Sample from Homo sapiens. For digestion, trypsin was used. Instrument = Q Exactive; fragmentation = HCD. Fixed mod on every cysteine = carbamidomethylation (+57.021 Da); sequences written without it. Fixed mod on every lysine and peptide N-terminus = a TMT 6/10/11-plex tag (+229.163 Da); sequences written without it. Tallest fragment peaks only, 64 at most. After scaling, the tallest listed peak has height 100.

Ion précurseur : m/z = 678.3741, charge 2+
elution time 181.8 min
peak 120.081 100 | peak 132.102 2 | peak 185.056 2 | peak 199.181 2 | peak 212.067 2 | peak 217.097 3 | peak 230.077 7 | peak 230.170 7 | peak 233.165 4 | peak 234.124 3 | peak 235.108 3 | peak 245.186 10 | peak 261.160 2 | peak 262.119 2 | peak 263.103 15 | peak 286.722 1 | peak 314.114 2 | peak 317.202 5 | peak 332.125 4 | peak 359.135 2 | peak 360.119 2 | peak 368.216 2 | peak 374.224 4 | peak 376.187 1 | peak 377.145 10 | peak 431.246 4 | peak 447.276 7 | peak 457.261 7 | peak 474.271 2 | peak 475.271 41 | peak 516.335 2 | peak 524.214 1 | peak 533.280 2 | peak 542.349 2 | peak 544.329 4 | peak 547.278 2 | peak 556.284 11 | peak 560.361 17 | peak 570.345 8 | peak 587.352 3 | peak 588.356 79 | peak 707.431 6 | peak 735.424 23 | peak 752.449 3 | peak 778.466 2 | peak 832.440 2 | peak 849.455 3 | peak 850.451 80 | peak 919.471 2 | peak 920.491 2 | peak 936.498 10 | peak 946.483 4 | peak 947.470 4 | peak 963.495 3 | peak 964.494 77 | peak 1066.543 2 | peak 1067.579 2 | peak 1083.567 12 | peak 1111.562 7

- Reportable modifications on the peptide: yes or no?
  Modifications to report: none.

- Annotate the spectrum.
  y1+ +I (132.102), y2+ +L (245.186), b1+ +S (317.202), b2+ +G (374.224), b3+ +T (475.271), b4+ +I (588.356), b5+ +F (735.424), b6+ +D (850.451), b7+ +N (964.494), b8+ +F (1111.562), b3-H2O+ (457.261), b4-H2O+ (570.345), b6-H2O+ (832.440), b7-H2O+ (946.483), b7-NH3+ (947.470), a3+ (447.276), a4+ (560.361), a5+ (707.431), a7+ (936.498), a8+ (1083.567), internal-DN (230.077), internal-IF-CO (233.165), internal-NF-CO (234.124), internal-FD-CO (235.108), internal-IF (261.160), internal-NF (262.119), internal-FD (263.103), internal-IFD (376.187), internal-FDN (377.145), internal-FDNF (524.214), imm F (120.081), intact tag (230.170)

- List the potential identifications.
  1. SGTIFDNFLI - high

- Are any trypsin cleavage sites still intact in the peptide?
  There are none.

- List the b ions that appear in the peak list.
  b1, b2, b3, b4, b5, b6, b7 and b8.

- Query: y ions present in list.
  y1 and y2.